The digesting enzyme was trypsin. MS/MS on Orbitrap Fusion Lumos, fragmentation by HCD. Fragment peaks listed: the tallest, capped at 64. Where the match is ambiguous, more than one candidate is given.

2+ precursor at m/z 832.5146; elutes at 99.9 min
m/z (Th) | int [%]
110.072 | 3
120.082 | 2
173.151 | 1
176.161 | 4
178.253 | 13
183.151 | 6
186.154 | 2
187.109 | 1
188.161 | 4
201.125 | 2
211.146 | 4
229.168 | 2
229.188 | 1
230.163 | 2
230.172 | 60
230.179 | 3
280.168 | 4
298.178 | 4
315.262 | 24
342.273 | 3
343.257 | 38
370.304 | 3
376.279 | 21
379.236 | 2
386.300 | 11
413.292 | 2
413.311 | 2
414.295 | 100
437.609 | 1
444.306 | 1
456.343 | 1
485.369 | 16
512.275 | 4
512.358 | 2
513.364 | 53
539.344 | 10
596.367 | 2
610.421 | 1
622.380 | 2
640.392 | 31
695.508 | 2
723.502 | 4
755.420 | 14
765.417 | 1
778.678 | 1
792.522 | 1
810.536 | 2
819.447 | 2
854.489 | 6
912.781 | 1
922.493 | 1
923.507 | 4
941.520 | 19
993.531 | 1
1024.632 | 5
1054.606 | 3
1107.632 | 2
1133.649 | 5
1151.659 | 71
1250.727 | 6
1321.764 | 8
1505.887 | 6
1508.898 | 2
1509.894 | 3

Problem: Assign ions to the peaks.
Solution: 414.295 is b2, 1151.659 is y8, 230.172 is tag ion, 513.364 is b3, 343.257 is b1, 640.392 is y3, 315.262 is a1, 376.279 is y1, 941.520 is y6, 485.369 is a3, 755.420 is y4, 386.300 is a2, 539.344 is y2, 1321.764 is y10, 854.489 is y5, 1250.727 is y9, 183.151 is PI-28 internal, 1133.649 is y8-18, 1024.632 is b8, 280.168 is PIS-18 internal, 723.502 is b5, 923.507 is y6-18, 298.178 is PIS internal, 211.146 is PI internal, 512.275 is PISVD internal, 1054.606 is y7, 695.508 is a5, 201.125 is IS internal, 810.536 is b6, 622.380 is y3-18, 610.421 is b4, 792.522 is b6-18, 187.109 is SV internal

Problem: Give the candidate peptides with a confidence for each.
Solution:
1) [TMT6plex]-IAVPISVDTYK[TMT6plex] | 0.99

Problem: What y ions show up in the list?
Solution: y1, y2, y3, y4, y5, y6, y7, y8, y9 and y10.

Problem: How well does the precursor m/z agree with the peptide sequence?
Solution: Referenced to the computed m/z of 832.5054, the error is +11.1 ppm.

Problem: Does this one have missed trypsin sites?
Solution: No missed sites.